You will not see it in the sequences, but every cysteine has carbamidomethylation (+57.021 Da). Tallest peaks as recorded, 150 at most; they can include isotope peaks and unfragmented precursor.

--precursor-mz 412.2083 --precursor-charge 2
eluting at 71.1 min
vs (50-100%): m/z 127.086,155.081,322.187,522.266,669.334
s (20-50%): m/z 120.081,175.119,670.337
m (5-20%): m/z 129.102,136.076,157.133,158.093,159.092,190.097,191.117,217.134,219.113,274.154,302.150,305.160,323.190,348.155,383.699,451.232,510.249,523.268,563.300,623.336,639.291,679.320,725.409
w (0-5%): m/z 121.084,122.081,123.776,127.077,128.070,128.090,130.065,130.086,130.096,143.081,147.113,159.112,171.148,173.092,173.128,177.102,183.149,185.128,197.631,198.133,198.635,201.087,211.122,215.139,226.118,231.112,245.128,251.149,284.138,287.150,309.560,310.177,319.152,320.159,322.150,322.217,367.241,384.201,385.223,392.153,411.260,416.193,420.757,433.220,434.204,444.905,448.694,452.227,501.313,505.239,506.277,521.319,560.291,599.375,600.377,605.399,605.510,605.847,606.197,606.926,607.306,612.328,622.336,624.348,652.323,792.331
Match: GPFAEFR
Certainty: confident, 99%
Other candidates: nothing close
PTMs: none
Molecular formula: C39H54N10O10
Monoisotopic mass: 822.4024 Da
Mass error: -0.5 ppm
Intensity explained: 72%
Cleavages seen: 6 of 6
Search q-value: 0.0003
Order taken from the database: none
Assigned peaks: 120.08 -> immonium F | 121.08 -> immonium F isotope | 127.09 -> a2 | 128.09 -> a2 isotope | 155.08 -> b2 | 158.09 -> y1-NH3 | 173.09 -> AE-CO internal | 175.12 -> y1 | 191.12 -> FA-CO internal | 201.09 -> AE internal | 217.13 -> PF-CO internal | 219.11 -> FA internal | 245.13 -> PF internal | 274.15 -> a3 | 284.14 -> b3-H2O | 302.15 -> b3 | 305.16 -> y2-NH3 | 322.19 -> y2 | 323.19 -> y2 isotope | 348.16 -> FAE internal | 383.70 -> y6 2+ | 384.20 -> y6 2+ isotope | 433.22 -> y3-H2O | 434.20 -> y3-NH3 | 451.23 -> y3 | 505.24 -> y4-NH3 | 522.27 -> y4 | 523.27 -> y4 isotope | 669.33 -> y5 | 670.34 -> y5 isotope

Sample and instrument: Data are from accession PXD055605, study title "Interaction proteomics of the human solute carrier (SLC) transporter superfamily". Sample: Homo sapiens. Recorded for this sample: strain: HEK 293 Jump In T-REx; material: cells; genotype: overexpression of strep-HA-tagged SLC15A3; treatment: doxycycline induction; dose: 1 µg/mL doxycycline; time: 24 h induction; medium: high-glucose DMEM with 10% FBS; extract: StrepTactin affinity purification. For digestion, trypsin was used. The instrument was Q Exactive, and the fragmentation method was HCD.